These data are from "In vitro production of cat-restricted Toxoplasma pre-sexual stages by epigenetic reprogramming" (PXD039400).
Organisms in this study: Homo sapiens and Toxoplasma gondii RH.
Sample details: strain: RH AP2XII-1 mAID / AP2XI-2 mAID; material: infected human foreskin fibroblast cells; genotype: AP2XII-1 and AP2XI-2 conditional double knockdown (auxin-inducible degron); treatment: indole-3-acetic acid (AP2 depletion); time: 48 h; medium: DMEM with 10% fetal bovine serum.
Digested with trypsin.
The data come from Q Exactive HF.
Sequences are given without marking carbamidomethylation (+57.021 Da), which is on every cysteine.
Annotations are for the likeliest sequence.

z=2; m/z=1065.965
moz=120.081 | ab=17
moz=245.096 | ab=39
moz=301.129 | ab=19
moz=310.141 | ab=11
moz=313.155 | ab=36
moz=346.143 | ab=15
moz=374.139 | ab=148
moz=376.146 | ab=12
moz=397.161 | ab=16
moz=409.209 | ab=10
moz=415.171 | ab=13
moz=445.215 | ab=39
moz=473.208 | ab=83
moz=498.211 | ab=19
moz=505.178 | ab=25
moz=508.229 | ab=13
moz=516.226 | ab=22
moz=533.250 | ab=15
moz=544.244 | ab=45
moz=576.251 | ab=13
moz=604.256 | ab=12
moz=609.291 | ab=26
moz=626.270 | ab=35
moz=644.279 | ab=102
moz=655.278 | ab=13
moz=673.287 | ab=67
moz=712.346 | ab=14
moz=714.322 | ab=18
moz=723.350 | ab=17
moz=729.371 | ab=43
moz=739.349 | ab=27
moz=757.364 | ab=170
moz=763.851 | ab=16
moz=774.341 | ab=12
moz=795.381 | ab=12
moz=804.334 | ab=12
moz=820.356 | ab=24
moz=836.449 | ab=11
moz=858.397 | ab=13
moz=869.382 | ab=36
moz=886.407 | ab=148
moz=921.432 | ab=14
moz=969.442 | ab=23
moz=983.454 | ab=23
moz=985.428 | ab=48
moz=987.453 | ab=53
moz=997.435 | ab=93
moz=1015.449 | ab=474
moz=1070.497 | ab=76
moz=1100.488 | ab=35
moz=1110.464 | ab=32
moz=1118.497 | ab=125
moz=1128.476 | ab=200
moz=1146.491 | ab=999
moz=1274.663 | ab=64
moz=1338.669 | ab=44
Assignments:
y2 +FF: 313.155
y8: 985.428
b2 +HY: 301.129
b3 +N: 415.171
b4 +T: 516.226
b5 +Q: 644.279
b6 +I: 757.364
b7 +E: 886.407
b8 +E: 1015.449
b8²⁺: 508.229
b9 +M: 1146.491
y8-CH4SO: 921.432
b3-H2O: 397.161
b4-H2O: 498.211
b5-H2O: 626.270
b6-H2O: 739.349
b7-NH3: 869.382
b8-H2O: 997.435
b9-H2O: 1128.476
a6: 729.371
a8: 987.453
a9: 1118.497
int. PM[Oxidation]: 245.096
int. PM[Oxidation]E: 374.139
int. PM[Oxidation]EV: 473.208
int. EMPM[Oxidation]: 505.178
int. PM[Oxidation]EVA: 544.244
int. PM[Oxidation]EVAE: 673.287
imm F: 120.081
Top candidate: HYNTQIEEMPM[Oxidation]EVAEFF
Est. probability: 0.99
Elemental formula: C95H135N21O31S2 | Monoisotopic mass: 2129.9074 Da | Cleavages seen: 9 of 16 | Neutral mass: 2129.915 Da | Order not shown by the fragments: H1-Y2, P10-E15